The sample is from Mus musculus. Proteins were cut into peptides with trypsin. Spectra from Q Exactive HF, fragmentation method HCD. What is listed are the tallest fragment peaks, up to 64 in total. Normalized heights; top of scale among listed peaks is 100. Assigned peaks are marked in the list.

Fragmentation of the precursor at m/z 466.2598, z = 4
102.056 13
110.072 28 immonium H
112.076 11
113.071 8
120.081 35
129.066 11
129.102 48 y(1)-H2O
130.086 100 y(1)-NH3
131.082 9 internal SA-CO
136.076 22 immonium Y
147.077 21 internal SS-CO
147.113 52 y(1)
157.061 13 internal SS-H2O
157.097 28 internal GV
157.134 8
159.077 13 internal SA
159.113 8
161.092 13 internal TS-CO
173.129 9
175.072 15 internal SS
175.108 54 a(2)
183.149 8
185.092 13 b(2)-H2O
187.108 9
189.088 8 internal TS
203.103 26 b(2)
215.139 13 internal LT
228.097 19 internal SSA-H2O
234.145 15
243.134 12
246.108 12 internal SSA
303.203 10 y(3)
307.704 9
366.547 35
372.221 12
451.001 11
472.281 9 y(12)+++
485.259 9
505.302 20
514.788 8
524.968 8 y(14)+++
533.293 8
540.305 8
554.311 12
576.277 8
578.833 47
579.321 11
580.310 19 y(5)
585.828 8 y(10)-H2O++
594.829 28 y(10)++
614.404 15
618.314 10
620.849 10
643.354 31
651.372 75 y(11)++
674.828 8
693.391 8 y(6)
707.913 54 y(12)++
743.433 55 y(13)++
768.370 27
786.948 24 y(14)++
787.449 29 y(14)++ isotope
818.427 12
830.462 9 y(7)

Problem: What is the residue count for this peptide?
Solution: Number of residues: 17.

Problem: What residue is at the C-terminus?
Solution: It is lysine (K).

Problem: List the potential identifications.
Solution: TTSSALLTRTHINYGVK
Confidence: 0.99

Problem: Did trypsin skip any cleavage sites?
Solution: Missed cleavage count: 1; located after R9.

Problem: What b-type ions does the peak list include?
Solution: b2.

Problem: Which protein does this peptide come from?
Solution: Trifunctional enzyme subunit alpha, mitochondrial (Hadha, Q8BMS1), residues 30 to 46.